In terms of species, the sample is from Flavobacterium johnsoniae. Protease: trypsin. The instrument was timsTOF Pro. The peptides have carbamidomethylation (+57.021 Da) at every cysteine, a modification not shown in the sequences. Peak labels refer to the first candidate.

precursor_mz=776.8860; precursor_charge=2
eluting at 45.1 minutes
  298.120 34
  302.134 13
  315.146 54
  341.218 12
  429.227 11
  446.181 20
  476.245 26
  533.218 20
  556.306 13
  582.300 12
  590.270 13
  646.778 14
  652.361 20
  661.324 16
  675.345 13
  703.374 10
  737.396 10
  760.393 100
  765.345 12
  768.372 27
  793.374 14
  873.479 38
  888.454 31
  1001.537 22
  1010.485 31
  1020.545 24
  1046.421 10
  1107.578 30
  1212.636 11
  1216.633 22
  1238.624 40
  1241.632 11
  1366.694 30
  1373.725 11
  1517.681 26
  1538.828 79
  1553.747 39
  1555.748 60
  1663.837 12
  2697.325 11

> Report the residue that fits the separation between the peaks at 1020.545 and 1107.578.
The residue mass of serine (S) is 87.032, which matches the gap of 87.033.

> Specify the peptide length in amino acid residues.
Peptide length = 13 residues.

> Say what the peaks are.
476.25: y4 | 703.37: y6 +NI | 760.39: y7 +G | 873.48: y8 +L | 1020.55: y9 +F | 1107.58: y10 +S | 1238.62: y11 +M | 1366.69: y12 +Q | 315.15: b2 +WQ | 446.18: b3 +M | 533.22: b4 +S | 793.37: b6 +FL | 298.12: b2-17 | 768.37: precursor-17^2

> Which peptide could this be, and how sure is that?
* WQMSFLGNISQNK: high

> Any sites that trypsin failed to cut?
No, none.

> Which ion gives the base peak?
m/z 760.393 is labelled y7, which refers to the last 7 residues (GNISQNK), charge 1+.